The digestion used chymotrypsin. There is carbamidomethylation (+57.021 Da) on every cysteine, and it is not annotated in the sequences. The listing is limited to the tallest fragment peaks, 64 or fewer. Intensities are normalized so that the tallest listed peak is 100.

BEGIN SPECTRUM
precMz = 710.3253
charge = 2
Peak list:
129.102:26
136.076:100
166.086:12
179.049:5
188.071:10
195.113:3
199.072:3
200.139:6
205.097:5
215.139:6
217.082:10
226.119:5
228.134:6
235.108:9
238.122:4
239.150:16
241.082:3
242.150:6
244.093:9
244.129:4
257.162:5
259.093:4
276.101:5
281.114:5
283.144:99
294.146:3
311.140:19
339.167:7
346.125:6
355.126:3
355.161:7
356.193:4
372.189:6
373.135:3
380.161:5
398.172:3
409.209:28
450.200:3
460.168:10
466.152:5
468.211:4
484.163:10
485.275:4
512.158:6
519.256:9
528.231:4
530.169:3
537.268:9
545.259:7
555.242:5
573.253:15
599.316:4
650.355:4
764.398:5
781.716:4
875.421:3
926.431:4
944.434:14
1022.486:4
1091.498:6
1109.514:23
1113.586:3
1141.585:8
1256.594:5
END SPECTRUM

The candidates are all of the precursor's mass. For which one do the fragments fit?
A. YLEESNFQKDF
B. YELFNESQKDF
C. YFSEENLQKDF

(C)

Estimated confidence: 99%
Assigned peaks: 136.076 is imm Y; 166.086 is y1; 199.072 is int(SE-H2O); 200.139 is int(NL-CO); 217.082 is int(SE); 228.134 is int(NL); 235.108 is int(FS); 241.082 is int(EE-H2O); 242.150 is int(LQ); 244.093 is int(EN); 244.129 is int(KD); 257.162 is int(QK); 259.093 is int(EE); 281.114 is y2; 283.144 is a2; 311.140 is b2; 346.125 is int(SEE); 355.126 is int(EEN-H2O); 356.193 is int(NLQ); 372.189 is int(QKD); 373.135 is int(EEN); 380.161 is b3-H2O; 398.172 is b3; 409.209 is y3; 460.168 is int(SEEN); 485.275 is int(LQKD); 519.256 is y4-H2O; 537.268 is y4; 650.355 is y5; 764.398 is y6; 875.421 is y7-H2O; 1022.486 is y8; 1091.498 is y9-H2O; 1109.514 is y9